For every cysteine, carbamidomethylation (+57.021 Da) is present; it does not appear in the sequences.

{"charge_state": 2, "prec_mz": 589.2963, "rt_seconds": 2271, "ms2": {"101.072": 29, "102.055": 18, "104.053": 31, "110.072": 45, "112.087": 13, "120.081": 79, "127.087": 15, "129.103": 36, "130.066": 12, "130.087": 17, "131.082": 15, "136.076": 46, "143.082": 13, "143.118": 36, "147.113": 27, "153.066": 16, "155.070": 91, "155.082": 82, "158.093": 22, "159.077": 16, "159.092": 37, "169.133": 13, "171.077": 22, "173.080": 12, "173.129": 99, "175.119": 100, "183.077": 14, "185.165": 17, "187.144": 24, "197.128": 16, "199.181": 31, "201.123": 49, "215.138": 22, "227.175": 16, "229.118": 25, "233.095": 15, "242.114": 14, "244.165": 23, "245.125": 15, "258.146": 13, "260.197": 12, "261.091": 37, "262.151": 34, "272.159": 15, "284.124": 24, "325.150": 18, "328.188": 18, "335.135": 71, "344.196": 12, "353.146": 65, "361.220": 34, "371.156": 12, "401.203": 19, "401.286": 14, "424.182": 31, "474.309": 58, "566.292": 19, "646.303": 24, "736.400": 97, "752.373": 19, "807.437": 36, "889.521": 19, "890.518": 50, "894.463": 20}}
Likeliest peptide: (pyro)-QATSAFDIVSR (99%)
Mods: cyclisation to pyroglutamate on the N-terminus | Molecular formula: C51H80N14O18 | Precursor mass error: +0.5 ppm | Explained intensity: 37% | Bond coverage: 7 of 10 | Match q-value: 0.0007 | From protein: Pyruvate-flavodoxin oxidoreductase (A1356_15075, A0AA91DBL3) | Location: 629-639 | Observed mass: 1176.578 Da
Interpreted peaks:
101.072 imm Q
112.087 imm R-NH3
120.081 imm F
155.082 a2
158.093 y1-NH3
175.119 y1
183.077 b2
245.125 y2-NH3
262.151 y2
284.124 b3
328.188 internal DIV
344.196 y3-NH3
353.146 b4-H2O
361.220 y3
371.156 b4
424.182 b5-H2O
736.400 y6
807.437 y7
894.463 y8

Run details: Sample origin: Methylomonas sp. Sample details: strain: DH-1; material: cells; medium: nitrate mineral salts medium with 20% methane. Protease: trypsin. Instrument: Q Exactive Plus, HCD.